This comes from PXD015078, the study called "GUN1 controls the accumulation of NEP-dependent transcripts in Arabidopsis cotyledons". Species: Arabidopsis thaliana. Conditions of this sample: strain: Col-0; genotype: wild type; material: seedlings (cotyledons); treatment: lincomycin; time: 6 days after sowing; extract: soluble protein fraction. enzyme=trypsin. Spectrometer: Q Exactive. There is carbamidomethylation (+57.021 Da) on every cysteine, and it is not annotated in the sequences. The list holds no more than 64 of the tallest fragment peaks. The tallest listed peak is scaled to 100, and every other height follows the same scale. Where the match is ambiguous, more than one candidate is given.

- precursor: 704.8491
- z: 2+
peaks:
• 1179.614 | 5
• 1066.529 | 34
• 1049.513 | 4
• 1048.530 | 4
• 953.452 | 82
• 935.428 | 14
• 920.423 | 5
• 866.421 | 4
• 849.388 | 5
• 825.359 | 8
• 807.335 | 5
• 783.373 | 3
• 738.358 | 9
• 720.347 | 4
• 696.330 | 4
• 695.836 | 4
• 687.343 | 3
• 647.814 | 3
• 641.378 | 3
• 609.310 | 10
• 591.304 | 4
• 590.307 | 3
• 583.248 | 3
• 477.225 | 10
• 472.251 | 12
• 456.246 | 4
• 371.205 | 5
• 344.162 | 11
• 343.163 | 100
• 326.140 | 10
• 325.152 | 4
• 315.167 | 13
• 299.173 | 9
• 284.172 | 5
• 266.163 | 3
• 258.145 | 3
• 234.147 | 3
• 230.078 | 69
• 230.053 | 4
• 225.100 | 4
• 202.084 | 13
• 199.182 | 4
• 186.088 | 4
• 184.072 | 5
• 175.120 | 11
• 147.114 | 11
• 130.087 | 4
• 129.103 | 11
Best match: NDLISQEHTSHK
Probability: 99%
PTMs: none
Chemical formula: C58H93N19O22
Calculated monoisotopic mass: 1407.6743 Da
Precursor error: +6.7 ppm
Explained intensity: 86%
Bonds covered: 11 of 11
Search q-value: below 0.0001
Measured neutral mass: 1407.684 Da
Order not shown by the fragments: none
Ion assignments: 147.11 = y1 | 284.17 = y2 | 371.21 = y3 | 472.25 = y4 | 609.31 = y5 | 738.36 = y6 | 866.42 = y7 | 953.45 = y8 | 477.23 = y8^2+ | 1066.53 = y9 | 1179.61 = y10 | 590.31 = y10^2+ | 647.81 = y11^2+ | 230.08 = b2 | 343.16 = b3 | 456.25 = b4 | 129.10 = y1-H2O | 130.09 = y1-NH3 | 266.16 = y2-H2O | 591.30 = y5-H2O | 720.35 = y6-H2O | 849.39 = y7-NH3 | 935.43 = y8-H2O | 1048.53 = y9-H2O | 1049.51 = y9-NH3 | 325.15 = b3-H2O | 326.14 = b3-NH3 | 920.42 = b8-NH3 | 202.08 = a2 | 315.17 = a3 | 695.84 = precursor-H2O^2+ | 696.33 = precursor-NH3^2+ | 225.10 = int(SH)